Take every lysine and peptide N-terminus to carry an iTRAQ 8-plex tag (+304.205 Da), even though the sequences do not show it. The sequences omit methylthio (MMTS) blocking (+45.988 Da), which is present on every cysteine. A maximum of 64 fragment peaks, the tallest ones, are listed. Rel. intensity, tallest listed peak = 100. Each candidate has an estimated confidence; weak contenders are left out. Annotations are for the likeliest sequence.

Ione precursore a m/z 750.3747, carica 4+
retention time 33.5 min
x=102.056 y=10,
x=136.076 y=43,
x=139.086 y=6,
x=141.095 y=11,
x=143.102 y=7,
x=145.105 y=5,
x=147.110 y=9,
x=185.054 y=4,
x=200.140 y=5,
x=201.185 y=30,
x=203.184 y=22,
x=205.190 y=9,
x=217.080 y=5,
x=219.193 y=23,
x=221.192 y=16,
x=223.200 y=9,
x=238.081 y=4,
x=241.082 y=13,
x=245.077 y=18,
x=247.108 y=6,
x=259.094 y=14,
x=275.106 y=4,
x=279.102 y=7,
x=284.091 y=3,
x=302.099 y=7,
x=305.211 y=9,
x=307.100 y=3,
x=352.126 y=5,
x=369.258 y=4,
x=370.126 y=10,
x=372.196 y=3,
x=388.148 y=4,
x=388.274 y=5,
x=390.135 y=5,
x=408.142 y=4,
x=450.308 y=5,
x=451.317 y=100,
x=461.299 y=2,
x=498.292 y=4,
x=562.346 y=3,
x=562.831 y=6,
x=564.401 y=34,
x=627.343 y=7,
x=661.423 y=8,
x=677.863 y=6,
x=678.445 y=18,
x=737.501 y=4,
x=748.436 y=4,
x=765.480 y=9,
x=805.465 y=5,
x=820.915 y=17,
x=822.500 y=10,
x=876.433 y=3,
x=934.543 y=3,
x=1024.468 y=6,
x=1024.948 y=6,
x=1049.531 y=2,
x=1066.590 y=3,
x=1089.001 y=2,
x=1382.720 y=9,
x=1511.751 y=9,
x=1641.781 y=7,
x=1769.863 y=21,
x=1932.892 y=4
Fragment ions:
- 102.056: imm E
- 136.076: imm Y
- 217.080: int(DE-28)
- 241.082: int(EE-18)
- 245.077: int(DE)
- 259.094: int(EE)
- 302.099: int(DEG)
- 305.211: intact tag
- 369.258: b1^2
- 388.148: int(EGSN)
- 408.142: int(EYD)
- 451.317: y1
- 562.831: b4^2
- 564.401: y2
- 627.343: b5^2
- 661.423: y3-17
- 678.445: y3
- 737.501: b1
- 748.436: y4-17
- 765.480: y4
- 805.465: y5-17
- 820.915: b8^2
- 822.500: y5
- 876.433: b9-18^2
- 1024.468: b11^2
- 1049.531: y7-17
- 1089.001: b12^2
- 1382.720: b6
- 1511.751: b7
- 1769.863: b9
- 1932.892: b10
Assignment: KEEEEEEEEYDEGSNLK
Certainty: almost certain, 99%
Alternative assignments: none close
Theoretical neutral mass: 2997.4707 Da
Organism: Homo sapiens
Neutral mass: 2997.470 Da
Order not fixed by the main ion series: none

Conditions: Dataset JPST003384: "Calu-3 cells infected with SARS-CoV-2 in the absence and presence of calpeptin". The sample material stems from Homo sapiens. Conditions of this sample: strain: Calu-3; material: cells. Digest: trypsin. These spectra were measured on TripleTOF 5600.